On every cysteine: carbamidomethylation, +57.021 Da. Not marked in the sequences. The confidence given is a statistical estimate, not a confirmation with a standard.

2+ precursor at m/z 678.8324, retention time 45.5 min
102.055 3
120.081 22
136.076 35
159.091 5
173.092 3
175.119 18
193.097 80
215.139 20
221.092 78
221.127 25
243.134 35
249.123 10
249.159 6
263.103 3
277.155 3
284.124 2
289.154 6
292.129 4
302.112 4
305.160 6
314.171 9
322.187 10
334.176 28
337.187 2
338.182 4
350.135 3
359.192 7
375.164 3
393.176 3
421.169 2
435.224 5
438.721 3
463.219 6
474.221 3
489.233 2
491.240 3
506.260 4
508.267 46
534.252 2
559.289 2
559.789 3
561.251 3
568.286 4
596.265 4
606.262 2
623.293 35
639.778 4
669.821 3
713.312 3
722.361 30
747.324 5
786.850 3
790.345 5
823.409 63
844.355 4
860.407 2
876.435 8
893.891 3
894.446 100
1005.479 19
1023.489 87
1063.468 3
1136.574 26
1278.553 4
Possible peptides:
1. GYLEATVDWFR | 99%
Mods: none | Chemical formula: C64H89N15O18 | Mass error: -0.6 ppm | Intensity explained: 86% | Cleavages seen: 9 of 10 | Source protein: Inorganic pyrophosphatase (PPA1, Q15181) | Position in protein: 181-191 | Organism: Homo sapiens
Fragment matches: imm E at 102.055, imm F at 120.081, imm Y at 136.076, imm W at 159.091, int(AT) at 173.092, y1 at 175.119, a2 at 193.097, int(LE-CO) at 215.139, b2 at 221.092, int(LE) at 243.134, int(YL-CO) at 249.159, int(YL) at 277.155, int(DW) at 302.112, y2-NH3 at 305.160, int(LEA) at 314.171, y2 at 322.187, b3 at 334.176, a4 at 435.224, y7-H2O++ at 438.721, b4 at 463.219, y3-NH3 at 491.240, a5 at 506.260, y3 at 508.267, b5 at 534.252, y9-H2O++ at 559.789, y4-NH3 at 606.262, y4 at 623.293, precursor-H2O++ at 669.821, y5 at 722.361, y6 at 823.409, y7-H2O at 876.435, y7 at 894.446, y8-H2O at 1005.479, y8 at 1023.489, y9 at 1136.574

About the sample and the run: Biological source: Homo sapiens. Experimental condition: run type: fraction series; strain: MHCC97H; material: cells; health: hepatocellular carcinoma; method: Q Exactive, data-dependent LC-MS/MS; fraction: fraction 12. Acquired with HCD fragmentation.